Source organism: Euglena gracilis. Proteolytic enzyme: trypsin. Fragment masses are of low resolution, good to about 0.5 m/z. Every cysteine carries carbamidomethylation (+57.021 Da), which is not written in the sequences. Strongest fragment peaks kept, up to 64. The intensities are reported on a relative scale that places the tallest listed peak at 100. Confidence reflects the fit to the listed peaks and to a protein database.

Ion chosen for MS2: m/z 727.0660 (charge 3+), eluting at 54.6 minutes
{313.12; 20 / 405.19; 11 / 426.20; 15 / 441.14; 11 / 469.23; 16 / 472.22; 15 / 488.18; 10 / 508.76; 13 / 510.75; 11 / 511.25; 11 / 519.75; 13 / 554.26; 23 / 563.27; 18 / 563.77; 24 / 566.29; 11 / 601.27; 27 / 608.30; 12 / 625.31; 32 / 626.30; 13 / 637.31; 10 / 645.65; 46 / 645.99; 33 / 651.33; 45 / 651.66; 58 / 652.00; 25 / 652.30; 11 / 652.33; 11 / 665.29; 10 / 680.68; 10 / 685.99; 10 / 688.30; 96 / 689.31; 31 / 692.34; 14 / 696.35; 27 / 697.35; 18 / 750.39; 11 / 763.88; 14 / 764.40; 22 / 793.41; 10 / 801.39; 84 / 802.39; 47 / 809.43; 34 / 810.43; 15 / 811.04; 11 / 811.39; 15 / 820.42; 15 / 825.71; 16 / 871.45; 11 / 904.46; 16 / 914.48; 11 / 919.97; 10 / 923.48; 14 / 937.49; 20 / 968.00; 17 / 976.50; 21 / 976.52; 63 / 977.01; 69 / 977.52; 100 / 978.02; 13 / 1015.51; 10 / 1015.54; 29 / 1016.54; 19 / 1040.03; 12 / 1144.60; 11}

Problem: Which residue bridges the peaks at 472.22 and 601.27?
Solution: Measured gap 129.05 versus residue mass 129.04: a match to glutamate (E).

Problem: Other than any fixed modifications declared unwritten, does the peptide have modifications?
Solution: Negative.

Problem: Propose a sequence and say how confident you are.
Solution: INPNTLQAAIQTLLSESHTK
Chance of being right: 0.99
Could also be: n/a

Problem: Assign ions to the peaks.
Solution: 472.22 (y4) | 601.27 (y5) | 651.66 (y18^3+) | 688.30 (y6) | 689.31 (y6 isotope) | 763.88 (y14^2+) | 801.39 (y7) | 802.39 (y7 isotope) | 820.42 (y15^2+) | 871.45 (y16^2+) | 914.48 (y8) | 923.48 (b9) | 977.01 (y18^2+) | 1015.54 (y9) | 1016.54 (y9 isotope)

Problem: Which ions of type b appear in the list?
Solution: b9.